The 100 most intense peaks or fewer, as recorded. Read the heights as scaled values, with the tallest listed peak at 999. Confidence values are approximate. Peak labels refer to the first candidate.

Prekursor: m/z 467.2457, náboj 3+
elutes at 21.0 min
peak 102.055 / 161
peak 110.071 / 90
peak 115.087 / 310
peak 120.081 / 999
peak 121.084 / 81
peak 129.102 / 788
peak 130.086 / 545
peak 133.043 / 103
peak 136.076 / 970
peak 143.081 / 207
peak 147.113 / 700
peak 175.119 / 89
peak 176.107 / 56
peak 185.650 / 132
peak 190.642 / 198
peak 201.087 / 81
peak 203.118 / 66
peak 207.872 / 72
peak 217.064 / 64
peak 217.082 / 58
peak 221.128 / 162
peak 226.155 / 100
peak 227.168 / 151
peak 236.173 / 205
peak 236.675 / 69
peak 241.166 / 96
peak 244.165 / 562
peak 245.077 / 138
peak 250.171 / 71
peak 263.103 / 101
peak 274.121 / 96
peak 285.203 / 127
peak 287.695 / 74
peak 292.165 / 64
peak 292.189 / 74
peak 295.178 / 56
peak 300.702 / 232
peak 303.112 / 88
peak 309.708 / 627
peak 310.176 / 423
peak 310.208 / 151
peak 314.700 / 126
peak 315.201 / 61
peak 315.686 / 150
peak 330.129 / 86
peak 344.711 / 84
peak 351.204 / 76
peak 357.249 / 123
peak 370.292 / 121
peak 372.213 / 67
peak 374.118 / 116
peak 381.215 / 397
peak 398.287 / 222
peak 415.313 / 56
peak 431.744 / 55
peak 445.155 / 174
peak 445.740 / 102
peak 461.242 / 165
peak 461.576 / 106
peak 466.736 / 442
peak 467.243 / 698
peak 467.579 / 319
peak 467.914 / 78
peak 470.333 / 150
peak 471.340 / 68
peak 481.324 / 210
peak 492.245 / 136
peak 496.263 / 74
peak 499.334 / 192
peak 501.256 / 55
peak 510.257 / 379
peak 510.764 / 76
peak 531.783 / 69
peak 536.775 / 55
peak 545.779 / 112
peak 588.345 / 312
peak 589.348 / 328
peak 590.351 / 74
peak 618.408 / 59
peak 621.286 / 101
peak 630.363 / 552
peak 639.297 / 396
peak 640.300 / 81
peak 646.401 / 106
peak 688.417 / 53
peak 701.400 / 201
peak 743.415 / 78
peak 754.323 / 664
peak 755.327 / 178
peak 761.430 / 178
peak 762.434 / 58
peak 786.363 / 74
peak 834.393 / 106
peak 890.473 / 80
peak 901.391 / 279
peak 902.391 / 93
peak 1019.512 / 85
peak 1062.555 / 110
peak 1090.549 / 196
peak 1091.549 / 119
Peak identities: 147.11 -> y1 +K | 310.18 -> y2 +Y | 381.22 -> y3 +A | 510.26 -> y4 +E | 639.30 -> y5 +E | 754.32 -> y6 +D | 901.39 -> y7 +F | 285.20 -> b2 +RK | 398.29 -> b3 +L | 499.33 -> b4 +T | 250.17 -> b4++ | 646.40 -> b5 +F | 761.43 -> b6 +D | 890.47 -> b7 +E | 445.74 -> b7++ | 1019.51 -> b8 +E | 1090.55 -> b9 +A | 545.78 -> b9++ | 129.10 -> y1-H2O | 130.09 -> y1-NH3 | 292.17 -> y2-H2O | 492.25 -> y4-H2O | 621.29 -> y5-H2O | 190.64 -> b3-H2O++ | 481.32 -> b4-H2O | 241.17 -> b4-H2O++ | 314.70 -> b5-H2O++ | 743.42 -> b6-H2O | 372.21 -> b6-H2O++ | 501.26 -> b8-H2O++ | 536.78 -> b9-H2O++ | 370.29 -> a3 | 471.34 -> a4 | 618.41 -> a5 | 1062.56 -> a9 | 461.24 -> p-H2O+++ | 467.24 -> p+++ | 201.09 -> internal EA | 217.08 -> internal DE-CO | 245.08 -> internal DE | 263.10 -> internal FD | 330.13 -> internal EEA | 374.12 -> internal DEE | 445.16 -> internal DEEA | 102.06 -> immonium E | 120.08 -> immonium F | 136.08 -> immonium Y | 121.08 -> immonium F isotope | 315.20 -> b5-H2O++ isotope | 461.58 -> p-H2O+++ isotope | 467.58 -> p+++ isotope | 467.91 -> p+++ 2nd isotope | 640.30 -> y5 isotope | 755.33 -> y6 isotope | 762.43 -> b6 isotope | 902.39 -> y7 isotope | 1091.55 -> b9 isotope
Sequence: RKLTFDEEAYK 99%
PTMs: none; Formula: C63H98N16O20; Precursor mass error: +0.7 ppm; Explained intensity: 64%; Bonds covered: 9 of 10; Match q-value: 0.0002; From protein: Protein HTATIP2 (HTATIP2, Q9BUP3); Location: 53-63; Taxon: Homo sapiens; Precursor neutral mass: 1398.715 Da

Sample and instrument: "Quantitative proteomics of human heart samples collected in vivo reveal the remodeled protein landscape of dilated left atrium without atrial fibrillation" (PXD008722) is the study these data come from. Species of origin: Homo sapiens. The digestion used trypsin. Fragmentation by HCD; spectra measured on Q Exactive.